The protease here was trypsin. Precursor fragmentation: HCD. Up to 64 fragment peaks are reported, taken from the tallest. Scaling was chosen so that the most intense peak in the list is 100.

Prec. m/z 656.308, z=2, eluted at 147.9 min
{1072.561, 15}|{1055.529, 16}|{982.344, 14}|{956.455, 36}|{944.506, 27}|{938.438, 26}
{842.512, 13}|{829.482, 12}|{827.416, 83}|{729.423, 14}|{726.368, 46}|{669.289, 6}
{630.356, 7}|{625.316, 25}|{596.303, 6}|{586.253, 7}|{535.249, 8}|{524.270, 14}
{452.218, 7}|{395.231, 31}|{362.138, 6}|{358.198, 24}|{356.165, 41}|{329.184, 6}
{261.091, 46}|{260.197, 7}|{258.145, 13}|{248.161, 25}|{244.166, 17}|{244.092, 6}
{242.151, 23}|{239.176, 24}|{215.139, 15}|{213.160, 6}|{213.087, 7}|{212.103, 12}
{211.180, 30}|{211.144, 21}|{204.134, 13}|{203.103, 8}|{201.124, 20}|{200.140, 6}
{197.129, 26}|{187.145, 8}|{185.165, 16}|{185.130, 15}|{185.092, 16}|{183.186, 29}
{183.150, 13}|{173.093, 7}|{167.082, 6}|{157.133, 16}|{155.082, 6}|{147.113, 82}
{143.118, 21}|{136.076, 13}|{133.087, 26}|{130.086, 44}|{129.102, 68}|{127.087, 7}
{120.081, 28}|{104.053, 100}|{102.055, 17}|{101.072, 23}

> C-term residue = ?
Lysine, K.

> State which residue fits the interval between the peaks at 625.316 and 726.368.
The observed gap, 101.052, agrees with the residue mass of threonine (T), 101.048.

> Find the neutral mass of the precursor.
1310.601 Da, found by subtracting 1.00728 from the m/z and multiplying the difference by 2.

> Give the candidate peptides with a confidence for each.
- [-17.0265]-QLMETTTEFTK: confident, 99%

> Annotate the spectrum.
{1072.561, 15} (?)|{1055.529, 16} (?)|{982.344, 14} (?)|{956.455, 36} (y8)|{944.506, 27} (?)|{938.438, 26} (y8-H2O)
{842.512, 13} (?)|{829.482, 12} (?)|{827.416, 83} (y7)|{729.423, 14} (?)|{726.368, 46} (y6)|{669.289, 6} (b6-H2O)
{630.356, 7} (?)|{625.316, 25} (y5)|{596.303, 6} (?)|{586.253, 7} (b5)|{535.249, 8} (y9-H2O++)|{524.270, 14} (y4)
{452.218, 7} (?)|{395.231, 31} (y3)|{362.138, 6} (internal MET)|{358.198, 24} (?)|{356.165, 41} (b3)|{329.184, 6} (?)
{261.091, 46} (internal ME)|{260.197, 7} (?)|{258.145, 13} (?)|{248.161, 25} (y2)|{244.166, 17} (?)|{244.092, 6} (?)
{242.151, 23} (?)|{239.176, 24} (?)|{215.139, 15} (?)|{213.160, 6} (?)|{213.087, 7} (?)|{212.103, 12} (?)
{211.180, 30} (?)|{211.144, 21} (?)|{204.134, 13} (?)|{203.103, 8} (internal TT)|{201.124, 20} (?)|{200.140, 6} (?)
{197.129, 26} (a2)|{187.145, 8} (?)|{185.165, 16} (?)|{185.130, 15} (?)|{185.092, 16} (internal TT-H2O)|{183.186, 29} (?)
{183.150, 13} (?)|{173.093, 7} (?)|{167.082, 6} (?)|{157.133, 16} (?)|{155.082, 6} (?)|{147.113, 82} (y1)
{143.118, 21} (?)|{136.076, 13} (?)|{133.087, 26} (?)|{130.086, 44} (y1-NH3)|{129.102, 68} (y1-H2O)|{127.087, 7} (?)
{120.081, 28} (immonium F)|{104.053, 100} (immonium M)|{102.055, 17} (immonium E)|{101.072, 23} (immonium Q)

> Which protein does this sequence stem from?
Coiled-coil domain-containing protein 90B, mitochondrial (CCDC90B, Q9GZT6), residues 187 to 197.

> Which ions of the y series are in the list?
y1, y2, y3, y4, y5, y6, y7 and y8.

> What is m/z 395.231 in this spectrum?
The m/z 395.231 peak is y3, meaning the last 3 residues (FTK), charge 1+.